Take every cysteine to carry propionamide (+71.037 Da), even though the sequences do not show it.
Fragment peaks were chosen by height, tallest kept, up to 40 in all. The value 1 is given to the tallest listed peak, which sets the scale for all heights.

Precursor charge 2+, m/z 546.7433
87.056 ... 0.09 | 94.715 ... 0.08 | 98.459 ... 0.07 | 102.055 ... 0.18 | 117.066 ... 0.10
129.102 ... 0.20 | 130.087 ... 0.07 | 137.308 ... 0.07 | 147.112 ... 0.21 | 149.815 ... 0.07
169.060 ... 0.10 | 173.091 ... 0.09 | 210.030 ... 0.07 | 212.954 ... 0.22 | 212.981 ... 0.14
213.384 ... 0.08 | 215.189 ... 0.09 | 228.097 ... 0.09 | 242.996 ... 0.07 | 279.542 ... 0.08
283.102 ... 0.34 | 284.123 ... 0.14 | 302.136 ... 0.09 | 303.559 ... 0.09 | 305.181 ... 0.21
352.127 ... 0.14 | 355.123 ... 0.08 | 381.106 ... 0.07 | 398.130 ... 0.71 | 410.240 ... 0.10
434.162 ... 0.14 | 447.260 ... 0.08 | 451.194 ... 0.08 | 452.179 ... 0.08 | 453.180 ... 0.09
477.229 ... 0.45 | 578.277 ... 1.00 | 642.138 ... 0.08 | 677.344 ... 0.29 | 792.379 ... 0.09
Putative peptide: EGNDVTGDGTK (99%)
Elemental formula: C42H69N13O21; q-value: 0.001; Precursor neutral mass: 1091.472 Da
Marked peaks:
imm(N)	87.056
a1	102.055
y1-H2O	129.102
y1-NH3	130.087
y1	147.112
b2-H2O	169.060
b3-H2O	283.102
y3	305.181
b4-H2O	398.130
y5	477.229
y6	578.277
y7	677.344
y8	792.379

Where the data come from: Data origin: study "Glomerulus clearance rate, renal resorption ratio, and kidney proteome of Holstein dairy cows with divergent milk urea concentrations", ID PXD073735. Sample: Bos taurus. Experimental condition: strain: German Holstein; material: kidney cortex and medulla; medium: total mixed ration, 15% crude protein. Cleaved with trypsin. Spectra from Q Exactive HF.